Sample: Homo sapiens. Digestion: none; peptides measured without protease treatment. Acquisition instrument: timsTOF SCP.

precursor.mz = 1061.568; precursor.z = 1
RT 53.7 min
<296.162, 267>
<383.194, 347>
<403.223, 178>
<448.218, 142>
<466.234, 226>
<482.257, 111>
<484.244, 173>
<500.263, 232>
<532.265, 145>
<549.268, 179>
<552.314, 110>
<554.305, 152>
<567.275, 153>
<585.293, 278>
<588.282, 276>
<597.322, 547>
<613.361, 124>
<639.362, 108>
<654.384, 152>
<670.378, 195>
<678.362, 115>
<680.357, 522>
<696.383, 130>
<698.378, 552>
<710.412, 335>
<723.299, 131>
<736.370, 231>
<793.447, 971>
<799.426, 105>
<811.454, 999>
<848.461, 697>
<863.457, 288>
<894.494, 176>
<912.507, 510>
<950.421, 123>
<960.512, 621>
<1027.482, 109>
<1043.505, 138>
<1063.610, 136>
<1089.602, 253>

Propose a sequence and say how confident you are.
#1 TPPTSTLLTM: 98%

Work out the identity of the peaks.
[(863.457, "y(8)"), (960.512, "y(9)"), (296.162, "b(3)"), (484.244, "b(5)"), (585.293, "b(6)"), (698.378, "b(7)"), (811.454, "b(8)"), (912.507, "b(9)"), (466.234, "b(5)-H2O"), (567.275, "b(6)-H2O"), (680.357, "b(7)-H2O"), (793.447, "b(8)-H2O"), (894.494, "b(9)-H2O"), (670.378, "a(7)"), (383.194, "int. PPTS"), (403.223, "int. TSTL"), (597.322, "int. PPTSTL"), (613.361, "int. PTSTLL")]

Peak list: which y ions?
y8 and y9.

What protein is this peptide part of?
RalBP1-associated Eps domain-containing protein 1 (REPS1, Q96D71), residues 236 to 245.

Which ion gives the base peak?
The annotation at m/z 811.454 is b(8), which stands for the first 8 residues (TPPTSTLL), charge 1+.

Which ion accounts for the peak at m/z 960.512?
The signal at m/z 960.512 is annotated y(9): the last 9 residues (PPTSTLLTM), charge 1+.